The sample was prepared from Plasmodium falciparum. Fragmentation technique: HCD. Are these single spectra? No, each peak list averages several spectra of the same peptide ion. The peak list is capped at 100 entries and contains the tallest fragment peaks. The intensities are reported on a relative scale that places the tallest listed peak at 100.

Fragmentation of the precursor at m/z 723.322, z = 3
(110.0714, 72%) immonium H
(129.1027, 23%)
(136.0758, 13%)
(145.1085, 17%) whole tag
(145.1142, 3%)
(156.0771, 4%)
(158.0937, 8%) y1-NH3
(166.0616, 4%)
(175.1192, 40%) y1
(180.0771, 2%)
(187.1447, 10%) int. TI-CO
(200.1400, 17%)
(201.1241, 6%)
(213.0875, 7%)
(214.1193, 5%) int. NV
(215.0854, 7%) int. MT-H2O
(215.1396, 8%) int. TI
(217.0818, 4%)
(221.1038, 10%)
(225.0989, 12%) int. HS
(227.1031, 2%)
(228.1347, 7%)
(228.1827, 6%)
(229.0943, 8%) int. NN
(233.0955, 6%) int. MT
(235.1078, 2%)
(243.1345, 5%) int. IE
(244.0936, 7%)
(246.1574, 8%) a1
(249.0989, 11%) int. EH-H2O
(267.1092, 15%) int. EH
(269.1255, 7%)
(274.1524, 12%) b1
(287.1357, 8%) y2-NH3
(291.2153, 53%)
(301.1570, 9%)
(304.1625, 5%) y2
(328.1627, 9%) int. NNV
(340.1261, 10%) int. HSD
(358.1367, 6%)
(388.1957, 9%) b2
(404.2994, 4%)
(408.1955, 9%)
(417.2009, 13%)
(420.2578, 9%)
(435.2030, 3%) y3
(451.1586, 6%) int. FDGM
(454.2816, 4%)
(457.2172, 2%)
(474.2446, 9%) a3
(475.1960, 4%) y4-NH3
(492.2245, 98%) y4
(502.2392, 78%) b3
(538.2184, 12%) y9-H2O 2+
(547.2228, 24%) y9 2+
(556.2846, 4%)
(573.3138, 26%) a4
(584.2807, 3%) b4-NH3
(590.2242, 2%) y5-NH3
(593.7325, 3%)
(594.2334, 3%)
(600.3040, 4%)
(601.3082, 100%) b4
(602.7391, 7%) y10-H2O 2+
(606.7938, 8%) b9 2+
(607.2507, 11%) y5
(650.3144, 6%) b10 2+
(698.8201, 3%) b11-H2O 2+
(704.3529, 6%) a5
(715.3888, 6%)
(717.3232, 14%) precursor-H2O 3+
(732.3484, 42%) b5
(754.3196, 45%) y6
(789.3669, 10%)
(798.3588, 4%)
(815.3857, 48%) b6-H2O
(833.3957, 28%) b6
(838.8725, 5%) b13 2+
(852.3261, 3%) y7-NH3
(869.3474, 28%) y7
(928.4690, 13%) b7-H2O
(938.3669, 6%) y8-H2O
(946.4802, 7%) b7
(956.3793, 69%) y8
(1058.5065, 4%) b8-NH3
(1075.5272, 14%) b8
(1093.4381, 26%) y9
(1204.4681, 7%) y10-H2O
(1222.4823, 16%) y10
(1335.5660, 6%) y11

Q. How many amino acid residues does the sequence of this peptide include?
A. It has 17 residues.

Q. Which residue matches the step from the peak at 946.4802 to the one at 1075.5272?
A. The gap is 129.0470, which matches glutamate (E), residue mass 129.0426.

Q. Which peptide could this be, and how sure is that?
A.
1) (itraq4)-ENNVMTIEHSDFDGMER	secure, 99%

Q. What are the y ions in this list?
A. y1, y2, y3, y4, y5, y6, y7, y8, y9, y10 and y11.

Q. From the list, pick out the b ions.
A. b1, b2, b3, b4, b5, b6, b7, b8, b9, b10 and b13.